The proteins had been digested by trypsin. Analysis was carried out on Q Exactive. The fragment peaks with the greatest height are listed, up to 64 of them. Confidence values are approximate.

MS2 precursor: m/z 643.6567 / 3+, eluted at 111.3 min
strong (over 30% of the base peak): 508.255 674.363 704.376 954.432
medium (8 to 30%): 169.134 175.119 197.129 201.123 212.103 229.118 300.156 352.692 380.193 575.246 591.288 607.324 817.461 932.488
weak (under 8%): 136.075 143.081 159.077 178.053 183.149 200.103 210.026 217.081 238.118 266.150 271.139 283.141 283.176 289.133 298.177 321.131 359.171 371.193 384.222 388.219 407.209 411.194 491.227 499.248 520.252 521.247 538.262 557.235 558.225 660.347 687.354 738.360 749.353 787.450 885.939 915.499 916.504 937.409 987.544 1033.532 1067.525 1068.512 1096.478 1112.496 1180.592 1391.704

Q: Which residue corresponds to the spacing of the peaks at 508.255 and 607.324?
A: Observed difference: 99.069. Matching residue: valine (V). Residue mass: 99.068.

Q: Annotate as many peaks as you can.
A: [(175.119, "y1 +R"), (407.209, "y3 +TM"), (508.255, "y4 +T"), (607.324, "y5 +V"), (704.376, "y6 +P"), (352.692, "y6^2+"), (817.461, "y7 +I"), (932.488, "y8 +D"), (1033.532, "y9 +T"), (1180.592, "y10 +F"), (1391.704, "y12 +PN"), (885.939, "y16^2+"), (159.077, "b2 +GT"), (538.262, "b6"), (749.353, "b8 +PN"), (1112.496, "b11 +FTD"), (289.133, "y2-17"), (491.227, "y4-17"), (687.354, "y6-17"), (238.118, "b3-18"), (520.252, "b6-18"), (169.134, "int(PV-28)"), (197.129, "int(PV)"), (201.123, "int(VT)"), (212.103, "int(NP)"), (217.081, "int(TD)"), (229.118, "int(DI)"), (266.150, "int(PPA)"), (283.141, "int(PAN)"), (298.177, "int(PVT)"), (359.171, "int(PNF)"), (380.193, "int(PPAN)"), (575.246, "int(PNFTD)"), (591.288, "int(PPANPN)")]

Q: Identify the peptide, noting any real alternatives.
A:
#1 GTPPANPNFTDIPVTTMR | 0.99

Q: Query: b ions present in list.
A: b2, b6, b8 and b11.

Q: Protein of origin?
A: Dihydrolipoamide acetyltransferase component of pyruvate dehydrogenase complex (LtaPh_3627200, A0A640KUM4, Leishmania tarentolae), residues 221 to 238.

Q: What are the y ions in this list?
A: y1, y3, y4, y5, y6, y7, y8, y9, y10, y12 and y16.